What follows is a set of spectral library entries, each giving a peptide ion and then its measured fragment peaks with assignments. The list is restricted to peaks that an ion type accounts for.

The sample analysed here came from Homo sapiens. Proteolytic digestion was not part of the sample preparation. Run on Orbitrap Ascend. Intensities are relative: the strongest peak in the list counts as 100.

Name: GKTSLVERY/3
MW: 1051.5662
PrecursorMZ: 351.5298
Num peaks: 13
136.076 10 imm. Y
182.081 3 y1
186.124 11 b2
321.156 10 y2-NH3
338.183 23 y2
356.192 8 b4-H2O
374.204 15 b4
449.215 12 y3-H2O
459.296 30 a5
467.225 100 y3
469.278 12 b5-H2O
487.288 18 b5
566.294 60 y4
Confidence: 99%

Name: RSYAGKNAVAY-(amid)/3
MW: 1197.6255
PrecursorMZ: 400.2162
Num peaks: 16
136.076 100 imm. Y
252.135 4 y2
379.209 4 a3
389.204 5 b7²⁺
407.205 9 b3
415.717 5 b8-H2O²⁺
416.209 5 b8-NH3²⁺
450.246 7 a4
478.241 16 b4
500.770 4 b10-H2O²⁺
509.783 5 b10²⁺
535.261 13 b5
663.358 24 b6
759.391 17 b7-H2O
777.398 6 b7
848.442 51 b8
Confidence: 99%

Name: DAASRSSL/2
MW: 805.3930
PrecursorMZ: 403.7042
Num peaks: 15
132.102 3 y1
159.077 44 a2
187.071 11 b2
258.109 1 b3
310.672 1 y6²⁺
315.178 2 internal ASR
337.187 1 y7-H2O²⁺
462.268 4 y4
531.291 1 y5-H2O
549.300 44 y5
602.325 5 y6-H2O
620.337 100 y6
647.311 1 a7
675.309 3 b7
691.375 2 y7
Confidence: 95%

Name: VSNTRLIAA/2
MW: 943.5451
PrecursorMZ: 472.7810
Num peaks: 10
143.082 25 y2-H2O
161.092 19 y2
187.108 14 b2
558.304 20 b5
644.409 14 y6
671.386 28 b6
758.453 90 y7
784.466 29 b7
845.486 100 y8
855.496 16 b8
Confidence: 99%

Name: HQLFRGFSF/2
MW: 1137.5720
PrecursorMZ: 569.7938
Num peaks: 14
110.071 21 imm. H
120.081 18 imm. F
166.087 4 y1
248.115 2 b2-H2O
249.099 5 b2-NH3
253.119 3 y2
266.125 10 b2
443.740 2 b7²⁺
760.376 7 y6
873.462 44 y7
973.495 6 b8
984.499 3 y8-NH3
1001.521 50 y8
1138.580 100 precursor
Confidence: 99%

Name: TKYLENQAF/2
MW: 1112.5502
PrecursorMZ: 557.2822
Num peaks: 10
120.081 45 imm. F
136.076 100 imm. Y
166.086 29 y1
230.150 11 b2
237.124 9 y2
506.298 9 b4
635.343 10 b5
749.383 7 b6
877.447 30 b7
948.483 14 b8
Confidence: 99%